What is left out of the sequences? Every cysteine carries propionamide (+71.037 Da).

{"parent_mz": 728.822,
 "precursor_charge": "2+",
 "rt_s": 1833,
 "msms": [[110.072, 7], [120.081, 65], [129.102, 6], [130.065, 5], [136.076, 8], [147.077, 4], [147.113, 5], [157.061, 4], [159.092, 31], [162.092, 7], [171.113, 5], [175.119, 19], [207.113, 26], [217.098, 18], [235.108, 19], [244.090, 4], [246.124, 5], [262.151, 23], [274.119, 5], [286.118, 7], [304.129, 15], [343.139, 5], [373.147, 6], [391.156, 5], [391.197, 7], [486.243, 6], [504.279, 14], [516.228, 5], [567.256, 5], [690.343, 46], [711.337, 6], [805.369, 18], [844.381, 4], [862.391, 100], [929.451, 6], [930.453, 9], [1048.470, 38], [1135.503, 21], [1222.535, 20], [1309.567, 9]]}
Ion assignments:
175.119: y1
262.151: y2
391.197: y3
504.279: y4
690.343: y6
805.369: y7
862.391: y8
1048.470: y9
1135.503: y10
1222.535: y11
1309.567: y12
235.108: b2
844.381: y8-H2O
516.228: y9-NH3^2
217.098: b2-H2O
304.129: b3-H2O
207.113: a2
246.124: SW-CO internal
274.119: SW internal
120.081: imm. F
159.092: imm. W
Sequences that fit:
#1 FSSSWGDGEIESR (prob. 99%)
Modified residues: none
Molecular formula: C62H89N17O24
Monoisotopic mass: 1455.6266 Da
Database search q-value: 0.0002
Observed mass: 1455.629 Da
Order not shown by the fragments: G8-E9

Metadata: Digestion was done with trypsin. The experiment used Q Exactive as its mass spectrometer.